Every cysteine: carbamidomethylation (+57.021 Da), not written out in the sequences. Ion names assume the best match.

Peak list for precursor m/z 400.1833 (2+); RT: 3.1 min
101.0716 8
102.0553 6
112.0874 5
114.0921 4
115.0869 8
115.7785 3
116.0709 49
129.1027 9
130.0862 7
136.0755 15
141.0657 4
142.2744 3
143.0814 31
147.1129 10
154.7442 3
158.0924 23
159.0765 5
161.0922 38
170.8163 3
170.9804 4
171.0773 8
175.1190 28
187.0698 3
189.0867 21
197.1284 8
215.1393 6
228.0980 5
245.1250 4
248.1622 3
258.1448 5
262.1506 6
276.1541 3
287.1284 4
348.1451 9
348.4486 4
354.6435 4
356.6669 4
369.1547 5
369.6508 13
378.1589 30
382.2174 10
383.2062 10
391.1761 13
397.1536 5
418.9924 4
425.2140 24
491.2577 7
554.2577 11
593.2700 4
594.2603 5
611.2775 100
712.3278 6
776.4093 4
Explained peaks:
y1 +R	175.1190
y2 +S	262.1506
y3 +Y	425.2140
y4 +E	554.2577
y5 +G	611.2775
y6 +T	712.3278
y6++	356.6669
b2 +ST	189.0867
y1-NH3	158.0924
y2-NH3	245.1250
y5-H2O	593.2700
b2-H2O	171.0773
b3-H2O	228.0980
a2	161.0922
parent-H2O++	391.1761
internal-TG-H2O	141.0657
internal-TG	159.0765
internal-GE	187.0698
E immonium	102.0553
R-NH3 immonium	112.0874
Y immonium	136.0755
Putative IDs:
1. STGEYSR [0.99]
Modified residues: none
Chemical formula: C32H50N10O14
Theoretical neutral mass: 798.3508 Da
Precursor mass error: +1.6 ppm
Cleavages seen: 6 of 6
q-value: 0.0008

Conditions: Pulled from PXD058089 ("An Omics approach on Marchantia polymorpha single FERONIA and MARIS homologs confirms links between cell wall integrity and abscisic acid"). Species of origin: Marchantia polymorpha. Experimental condition: run type: fraction series; material: thallus with rhizoids; pooled conditions: Tak-1, Tak-2, Mpfer-1, Mpmri-1; extract: strong cation exchange fractionation; fraction: SCX fraction 5. The peptides come from proteins digested with trypsin. For these measurements the instrument was Q Exactive Plus and fragmentation was done by HCD.